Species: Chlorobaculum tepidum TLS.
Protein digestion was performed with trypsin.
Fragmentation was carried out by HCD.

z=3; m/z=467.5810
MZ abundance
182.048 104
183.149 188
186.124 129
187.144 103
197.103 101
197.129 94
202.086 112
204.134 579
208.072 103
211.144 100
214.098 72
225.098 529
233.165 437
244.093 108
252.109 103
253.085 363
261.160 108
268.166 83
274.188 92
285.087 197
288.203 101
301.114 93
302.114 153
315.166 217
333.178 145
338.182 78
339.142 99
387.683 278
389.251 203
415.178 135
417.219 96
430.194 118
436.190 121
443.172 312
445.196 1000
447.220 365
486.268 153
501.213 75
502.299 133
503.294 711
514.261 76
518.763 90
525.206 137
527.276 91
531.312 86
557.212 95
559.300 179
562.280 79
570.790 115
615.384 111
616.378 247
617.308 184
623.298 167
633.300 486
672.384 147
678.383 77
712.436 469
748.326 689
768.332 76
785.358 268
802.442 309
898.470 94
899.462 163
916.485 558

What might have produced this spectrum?
FLSHNGEINTLR, probability 0.99

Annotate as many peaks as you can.
y4 503.294
y8 916.485
a2 233.165
y7 802.442
b7 785.358
y5 616.378
y3 389.251
y8-NH3 899.462
y4-NH3 486.268
y3-H2O++ 186.124
y10++ 570.790
b2 261.160
y2 288.203
int SHN 339.142
y8-H2O 898.470
int NGE 301.114
y9++ 527.276
y9-NH3++ 518.763
y10-NH3++ 562.280
int LSH 338.182
b7-NH3 768.332
Probably mixed in: WDWNEGK, 2+, precursor 467.71. Ions: y2 204.134, b2 302.114, y3 333.178, y4 447.220, y5 633.300, y6 748.326